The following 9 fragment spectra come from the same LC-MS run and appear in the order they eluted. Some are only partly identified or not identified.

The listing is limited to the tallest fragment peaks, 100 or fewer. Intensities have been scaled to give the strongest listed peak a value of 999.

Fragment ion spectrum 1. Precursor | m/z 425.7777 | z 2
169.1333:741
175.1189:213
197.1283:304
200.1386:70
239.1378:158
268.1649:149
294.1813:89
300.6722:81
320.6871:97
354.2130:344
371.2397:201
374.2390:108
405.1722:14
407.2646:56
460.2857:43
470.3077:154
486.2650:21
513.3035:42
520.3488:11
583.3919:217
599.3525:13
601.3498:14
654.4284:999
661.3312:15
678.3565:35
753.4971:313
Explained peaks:
m/z 175.1189: y1
m/z 371.2397: y3
m/z 470.3077: y4
m/z 583.3919: y5
m/z 654.4284: y6
m/z 753.4971: y7
m/z 197.1283: b2
m/z 268.1649: b3
m/z 354.2130: y3-NH3
m/z 169.1333: a2
Peptide: PVALVPVR
P(correct): 99%
Calculated mass: 849.5436 Da
Precursor mass error: -3.3 ppm
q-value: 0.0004
From protein: Complement C5 isoform X1 (c5, A0A1S3PRG9)
Order taken from the database: P6-V7

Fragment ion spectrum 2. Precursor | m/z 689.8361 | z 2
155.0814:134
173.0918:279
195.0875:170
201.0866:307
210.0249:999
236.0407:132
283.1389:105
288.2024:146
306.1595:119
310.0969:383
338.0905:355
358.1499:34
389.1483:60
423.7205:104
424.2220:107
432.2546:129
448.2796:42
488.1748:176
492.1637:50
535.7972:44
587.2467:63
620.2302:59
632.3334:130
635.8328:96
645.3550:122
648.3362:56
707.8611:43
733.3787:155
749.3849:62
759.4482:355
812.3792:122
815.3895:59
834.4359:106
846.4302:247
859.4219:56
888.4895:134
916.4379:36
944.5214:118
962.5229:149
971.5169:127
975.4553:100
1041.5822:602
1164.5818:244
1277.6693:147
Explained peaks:
m/z 288.2024: y2
m/z 759.4482: y6
m/z 944.5214: y8
m/z 1041.5822: y9
m/z 338.0905: b3
m/z 492.1637: b5
m/z 310.0969: a3
m/z 283.1389: PGQ internal
Peptide: C(pyrocam)GHPGQPNIFIR
P(correct): 40%

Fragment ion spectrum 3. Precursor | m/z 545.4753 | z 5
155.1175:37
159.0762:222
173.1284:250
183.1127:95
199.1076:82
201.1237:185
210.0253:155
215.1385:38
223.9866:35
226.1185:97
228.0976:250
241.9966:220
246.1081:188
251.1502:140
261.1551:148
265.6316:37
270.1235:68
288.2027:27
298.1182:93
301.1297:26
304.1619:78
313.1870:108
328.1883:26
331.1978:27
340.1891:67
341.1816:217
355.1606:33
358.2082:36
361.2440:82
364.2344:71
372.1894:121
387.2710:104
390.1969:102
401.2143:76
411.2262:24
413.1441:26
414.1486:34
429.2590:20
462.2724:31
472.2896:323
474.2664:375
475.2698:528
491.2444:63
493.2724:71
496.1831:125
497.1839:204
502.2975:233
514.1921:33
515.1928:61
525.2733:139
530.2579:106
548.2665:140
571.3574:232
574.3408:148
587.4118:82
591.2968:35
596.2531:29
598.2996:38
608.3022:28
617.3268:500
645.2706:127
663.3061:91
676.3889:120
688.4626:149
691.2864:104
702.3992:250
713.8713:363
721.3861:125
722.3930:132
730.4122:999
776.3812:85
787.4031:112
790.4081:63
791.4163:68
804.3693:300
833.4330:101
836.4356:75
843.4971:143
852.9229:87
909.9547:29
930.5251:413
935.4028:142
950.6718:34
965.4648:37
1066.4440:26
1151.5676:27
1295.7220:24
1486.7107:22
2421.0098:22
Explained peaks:
m/z 261.1551: y2
m/z 390.1969: y3
m/z 491.2444: y4
m/z 548.2665: y5
m/z 776.3812: y7
m/z 462.2724: b4
m/z 713.8713: b12++
m/z 787.4031: b13++
m/z 525.2733: b13+++
m/z 852.9229: b14++
m/z 372.1894: y3-H2O
m/z 530.2579: y5-H2O
m/z 265.6316: y5-H2O++
m/z 965.4648: b16-NH3++
Peptide: KFSVVDQEKIDHFMLELDGTENK picked at isotope +1
P(correct): 90%
Calculated mass: 2721.3320 Da
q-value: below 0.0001
Order taken from the database: K1-V4, V5-H12, L15-E16, L17-D18, N22-K23

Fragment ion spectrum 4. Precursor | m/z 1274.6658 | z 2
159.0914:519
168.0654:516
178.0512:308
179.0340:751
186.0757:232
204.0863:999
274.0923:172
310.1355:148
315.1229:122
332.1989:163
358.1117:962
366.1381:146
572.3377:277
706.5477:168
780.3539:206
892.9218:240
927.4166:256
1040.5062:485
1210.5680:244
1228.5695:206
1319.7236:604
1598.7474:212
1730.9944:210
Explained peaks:
m/z 1319.7236: y12
m/z 780.3539: b8
m/z 927.4166: b9
m/z 1040.5062: b10
m/z 1228.5695: b12
m/z 1598.7474: b16
m/z 892.9218: b17++
m/z 1210.5680: b12-H2O
m/z 159.0914: immonium W
Peptide: KTDGSYGAFLSTPSSVWLTAFIAK picked at isotope +1
P(correct): 90%
Calculated mass: 2546.3057 Da
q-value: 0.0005
Order taken from the database: K1-A8, S11-T12, P13-V16, L18-K24

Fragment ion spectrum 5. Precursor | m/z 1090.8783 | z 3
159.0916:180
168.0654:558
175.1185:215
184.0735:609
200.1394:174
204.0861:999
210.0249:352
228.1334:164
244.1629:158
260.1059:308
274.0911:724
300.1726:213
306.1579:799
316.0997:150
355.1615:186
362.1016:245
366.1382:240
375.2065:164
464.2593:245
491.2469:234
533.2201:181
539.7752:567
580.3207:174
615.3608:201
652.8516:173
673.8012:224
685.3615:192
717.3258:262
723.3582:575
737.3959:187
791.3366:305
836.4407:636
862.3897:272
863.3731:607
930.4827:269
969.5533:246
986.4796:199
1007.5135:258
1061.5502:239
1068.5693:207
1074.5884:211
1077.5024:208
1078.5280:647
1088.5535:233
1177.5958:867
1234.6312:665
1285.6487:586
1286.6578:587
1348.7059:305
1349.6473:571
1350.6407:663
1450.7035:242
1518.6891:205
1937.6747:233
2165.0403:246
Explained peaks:
m/z 615.3608: y5
m/z 1349.6473: y13
m/z 464.2593: b5
m/z 723.3582: b8
m/z 836.4407: b9
m/z 1007.5135: b11
m/z 539.7752: b12++
m/z 1234.6312: b14
m/z 1285.6487: y13-CH4SO
m/z 228.1334: AVG internal
m/z 260.1059: MGA internal
m/z 362.1016: MDD internal
m/z 1286.6578: y13-CH4SO isotope
m/z 1350.6407: y13 isotope
Peptide: HGGVIMGAIGNAVGLMDDLVGGM(ox)SALSDLHAFK picked at isotope +1
P(correct): 90%
Calculated mass: 3268.6043 Da
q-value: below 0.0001
From protein: Hemoglobin subunit alpha (HBA, C0H8L6)
Order taken from the database: H1-I5, M6-A8, G10-N11, V13-G14, L15-V20, G21-D28, L29-K33

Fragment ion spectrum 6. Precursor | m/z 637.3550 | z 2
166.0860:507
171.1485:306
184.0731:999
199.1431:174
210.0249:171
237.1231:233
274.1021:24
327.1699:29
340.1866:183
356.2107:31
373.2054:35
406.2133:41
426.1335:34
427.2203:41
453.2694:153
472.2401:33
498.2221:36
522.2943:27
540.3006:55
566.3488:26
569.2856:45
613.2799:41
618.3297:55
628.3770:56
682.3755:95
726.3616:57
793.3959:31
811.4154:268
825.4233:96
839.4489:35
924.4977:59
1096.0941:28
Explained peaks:
m/z 166.0860: y1
m/z 237.1231: y2
m/z 199.1431: b2
m/z 472.2401: b5
m/z 569.2856: b6
m/z 682.3755: b7
m/z 811.4154: b8
m/z 924.4977: b9
m/z 793.3959: b8-H2O
m/z 171.1485: a2
m/z 274.1021: ADS internal
m/z 340.1866: PIE internal
m/z 427.2203: SPIE internal
m/z 453.2694: PIEL internal
m/z 566.3488: PIELL internal
Peptide: VVADSPIELLAF
P(correct): 99%
Calculated mass: 1272.6966 Da
Precursor mass error: -0.9 ppm
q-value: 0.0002
From protein: Apolipoprotein B-100 (LOC106571178, A0A1S3M854)
Order taken from the database: A3-S5

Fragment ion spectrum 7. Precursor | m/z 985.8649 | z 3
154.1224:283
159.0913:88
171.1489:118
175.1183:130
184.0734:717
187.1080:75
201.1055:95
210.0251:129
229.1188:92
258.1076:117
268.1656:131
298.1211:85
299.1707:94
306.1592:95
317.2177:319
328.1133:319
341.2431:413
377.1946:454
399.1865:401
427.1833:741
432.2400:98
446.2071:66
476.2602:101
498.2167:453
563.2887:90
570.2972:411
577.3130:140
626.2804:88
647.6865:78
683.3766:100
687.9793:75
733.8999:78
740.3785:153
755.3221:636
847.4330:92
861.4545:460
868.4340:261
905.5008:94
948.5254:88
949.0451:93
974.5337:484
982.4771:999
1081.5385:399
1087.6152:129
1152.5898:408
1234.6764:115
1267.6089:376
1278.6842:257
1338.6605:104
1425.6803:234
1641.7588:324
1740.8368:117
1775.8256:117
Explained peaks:
m/z 317.2177: y3
m/z 432.2400: y4
m/z 563.2887: y5
m/z 861.4545: y8
m/z 974.5337: y9
m/z 1087.6152: y10
m/z 949.0451: y17++
m/z 1234.6764: y22++
m/z 268.1656: b3
Peptide: LGPMSTELNNPLKDIDKIIGQLMDGLK picked at isotope +2
P(correct): 70%
Could also be: LGPMSTELN(deam)NPLKDIDKIIGQLMDGLK picked at isotope +1 (prob. 10%); LGPMSTELNN(deam)PLKDIDKIIGQLMDGLK picked at isotope +1 (prob. 10%)
The extra dalton could be deamidation or an isotope peak.

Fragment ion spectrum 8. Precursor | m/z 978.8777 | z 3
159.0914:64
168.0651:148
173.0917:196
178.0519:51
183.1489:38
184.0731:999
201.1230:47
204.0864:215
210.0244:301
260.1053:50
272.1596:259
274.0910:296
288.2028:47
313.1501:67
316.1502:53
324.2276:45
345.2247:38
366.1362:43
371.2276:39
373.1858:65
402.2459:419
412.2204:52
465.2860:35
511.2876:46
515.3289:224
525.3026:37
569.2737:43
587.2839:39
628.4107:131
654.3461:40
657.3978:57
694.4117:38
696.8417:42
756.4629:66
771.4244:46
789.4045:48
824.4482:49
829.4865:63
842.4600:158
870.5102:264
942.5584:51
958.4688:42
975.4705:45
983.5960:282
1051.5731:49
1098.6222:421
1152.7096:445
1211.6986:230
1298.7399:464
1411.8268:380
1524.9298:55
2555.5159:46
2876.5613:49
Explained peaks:
m/z 288.2028: y2
m/z 345.2247: y3
m/z 402.2459: y4
m/z 515.3289: y5
m/z 628.4107: y6
m/z 756.4629: y7
m/z 870.5102: y8
m/z 983.5960: y9
m/z 1098.6222: y10
m/z 1211.6986: y11
m/z 1298.7399: y12
m/z 1411.8268: y13
m/z 173.0917: b2
m/z 272.1596: b3
m/z 371.2276: b4
m/z 771.4244: b8
m/z 842.4600: b9
m/z 511.2876: b6-H2O
m/z 824.4482: b9-H2O
m/z 201.1230: IS internal
m/z 316.1502: SLD internal
Peptide: TAVVSALEAM(ox)QQYIISLDINQLIGGLR picked at isotope +2
P(correct): 85%
Calculated mass: 2931.5739 Da
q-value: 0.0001
From protein: Apolipoprotein B-100 (apoba, A0A1S3SQ44)
Order taken from the database: T1-A2, S5-E8, M10-I14, L26-R27

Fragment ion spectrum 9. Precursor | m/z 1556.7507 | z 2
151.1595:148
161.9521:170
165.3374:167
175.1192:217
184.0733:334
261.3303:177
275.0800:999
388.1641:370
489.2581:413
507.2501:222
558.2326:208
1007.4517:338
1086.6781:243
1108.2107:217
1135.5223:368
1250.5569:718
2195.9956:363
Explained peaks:
m/z 175.1192: y1
m/z 489.2581: y3
m/z 1007.4517: y7
m/z 1135.5223: y8
m/z 1250.5569: y9
m/z 2195.9956: y17
m/z 275.0800: b2
m/z 388.1641: b3
m/z 558.2326: b5-H2O
Peptide: NC(cam)ITSLNLEAYVEQLIDQFQQDWQR picked at isotope +1
P(correct): 90%
Calculated mass: 3110.4767 Da
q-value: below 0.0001
From protein: Apolipoprotein B-100 isoform X1 (apobb.1, A0A1S3M8X5)
Order taken from the database: N1-C2, T4-L8, E9-I16, F19-D22, W23-Q24

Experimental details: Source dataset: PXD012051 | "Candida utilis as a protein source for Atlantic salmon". Material from Salmo salar was analysed. Sample conditions: material: blood plasma. The digesting enzyme was trypsin. Acquisition was done on Q Exactive.